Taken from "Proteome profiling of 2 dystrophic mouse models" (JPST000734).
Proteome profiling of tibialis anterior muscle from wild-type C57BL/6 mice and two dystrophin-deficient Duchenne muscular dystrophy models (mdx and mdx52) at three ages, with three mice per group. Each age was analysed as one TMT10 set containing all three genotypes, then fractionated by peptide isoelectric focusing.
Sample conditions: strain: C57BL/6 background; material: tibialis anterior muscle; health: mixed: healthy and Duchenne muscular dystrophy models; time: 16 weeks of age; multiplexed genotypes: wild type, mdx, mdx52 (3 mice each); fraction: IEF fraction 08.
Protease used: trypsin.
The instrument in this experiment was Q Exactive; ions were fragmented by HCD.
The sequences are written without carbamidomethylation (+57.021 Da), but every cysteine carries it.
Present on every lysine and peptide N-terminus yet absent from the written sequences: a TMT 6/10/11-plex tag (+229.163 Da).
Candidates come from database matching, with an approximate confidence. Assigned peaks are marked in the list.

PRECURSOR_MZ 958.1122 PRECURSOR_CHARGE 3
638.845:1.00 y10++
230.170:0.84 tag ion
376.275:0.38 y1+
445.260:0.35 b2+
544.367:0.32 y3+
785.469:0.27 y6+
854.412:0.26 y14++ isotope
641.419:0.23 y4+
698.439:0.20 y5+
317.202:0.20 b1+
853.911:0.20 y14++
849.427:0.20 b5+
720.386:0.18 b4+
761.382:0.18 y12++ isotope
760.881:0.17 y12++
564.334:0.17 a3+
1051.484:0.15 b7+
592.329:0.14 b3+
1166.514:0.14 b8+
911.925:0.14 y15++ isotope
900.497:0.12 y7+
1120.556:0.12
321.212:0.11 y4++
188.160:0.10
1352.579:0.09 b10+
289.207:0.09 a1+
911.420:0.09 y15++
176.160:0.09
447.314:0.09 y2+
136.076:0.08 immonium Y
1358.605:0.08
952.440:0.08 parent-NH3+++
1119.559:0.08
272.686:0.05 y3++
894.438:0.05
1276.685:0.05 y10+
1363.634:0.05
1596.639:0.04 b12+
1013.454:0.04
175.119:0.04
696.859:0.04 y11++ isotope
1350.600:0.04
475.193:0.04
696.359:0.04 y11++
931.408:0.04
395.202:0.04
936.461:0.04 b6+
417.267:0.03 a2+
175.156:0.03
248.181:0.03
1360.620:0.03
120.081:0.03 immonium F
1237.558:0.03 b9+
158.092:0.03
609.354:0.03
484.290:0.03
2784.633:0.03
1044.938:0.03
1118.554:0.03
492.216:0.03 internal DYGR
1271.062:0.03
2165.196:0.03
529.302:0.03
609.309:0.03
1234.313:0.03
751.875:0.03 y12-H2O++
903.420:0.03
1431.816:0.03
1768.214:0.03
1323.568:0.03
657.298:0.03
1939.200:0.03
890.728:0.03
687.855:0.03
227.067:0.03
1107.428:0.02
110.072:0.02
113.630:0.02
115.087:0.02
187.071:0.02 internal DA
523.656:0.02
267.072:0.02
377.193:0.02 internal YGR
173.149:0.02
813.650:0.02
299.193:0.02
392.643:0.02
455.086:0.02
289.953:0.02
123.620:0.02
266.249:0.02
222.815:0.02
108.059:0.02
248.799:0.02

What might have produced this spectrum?
SQFQESDDADEDYGRDSGPPAK - near certain

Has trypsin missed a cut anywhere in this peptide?
Number missed: 1, directly after R15.

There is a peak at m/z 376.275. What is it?
What appears at m/z 376.275 is y1+, namely the last residue (K), charge 1+.

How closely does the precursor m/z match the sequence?
Using the theoretical m/z of 958.1140, one obtains an error of -1.8 ppm.

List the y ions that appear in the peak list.
y1, y2, y3, y4, y5, y6, y7, y10, y11, y12, y14 and y15.